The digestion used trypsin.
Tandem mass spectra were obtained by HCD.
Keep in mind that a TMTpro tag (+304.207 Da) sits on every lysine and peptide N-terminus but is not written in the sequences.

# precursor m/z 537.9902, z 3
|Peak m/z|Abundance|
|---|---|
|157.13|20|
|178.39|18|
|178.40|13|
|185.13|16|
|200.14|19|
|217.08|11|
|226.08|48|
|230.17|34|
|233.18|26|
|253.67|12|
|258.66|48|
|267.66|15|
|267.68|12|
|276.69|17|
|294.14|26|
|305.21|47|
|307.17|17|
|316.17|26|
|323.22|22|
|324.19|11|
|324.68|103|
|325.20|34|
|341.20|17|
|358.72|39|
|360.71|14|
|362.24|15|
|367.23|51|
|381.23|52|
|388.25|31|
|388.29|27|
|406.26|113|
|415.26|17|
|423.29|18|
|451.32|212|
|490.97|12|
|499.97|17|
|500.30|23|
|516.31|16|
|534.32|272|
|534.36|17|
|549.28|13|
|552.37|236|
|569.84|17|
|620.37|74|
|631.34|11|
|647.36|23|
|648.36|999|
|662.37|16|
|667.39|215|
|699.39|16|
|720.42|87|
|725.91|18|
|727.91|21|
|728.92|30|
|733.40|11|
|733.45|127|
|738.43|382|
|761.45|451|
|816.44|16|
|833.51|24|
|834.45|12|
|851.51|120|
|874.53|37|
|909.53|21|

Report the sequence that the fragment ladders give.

The precursor has m/z 537.9902 and charge 3+, which gives a neutral mass of 1610.949 Da.

y ladder from the C-terminus, baseline water + proton = 19.018:
y1 451.32: +432.30 = K(+304.21)
y2 552.37: +101.05 = T
y3 667.39: +115.02 = D
y4 738.43: +71.04 = A
y5 851.51: +113.08 = L/I
Subtracting the last y ion from MH+: 760.45 = a stretch that the mass alone does not identify

For the b series, read from the N-terminus and start from a proton (1.007):
b1 406.26: +405.25 = T with the terminal +304.21
b2 534.32: +128.06 = Q
b3 648.36: +114.04 = N
b4 761.45: +113.09 = L/I
b5 874.53: +113.08 = L/I

The peptide in the match is TQNIIADTK, at 1610.949 Da by calculation. The steps do not tell L from I, so the letters chosen there are not shown by the ladders.

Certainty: 99%
Peak labels: internal-IA-CO 157.13; internal-IA 185.13; internal-DT 217.08; y2-H2O^2 267.68; y2^2 276.69; whole tag 305.21; y3-H2O^2 325.20; y4-H2O^2 360.71; b1 406.26; y1 451.32; b2-H2O 516.31; b2 534.32; y2-H2O 534.36; y2 552.37; a3 620.37; b3-NH3 631.34; b3 648.36; y3 667.39; y4-H2O 720.42; a4 733.45; y4 738.43; b4 761.45; y5-H2O 833.51; y5 851.51; b5 874.53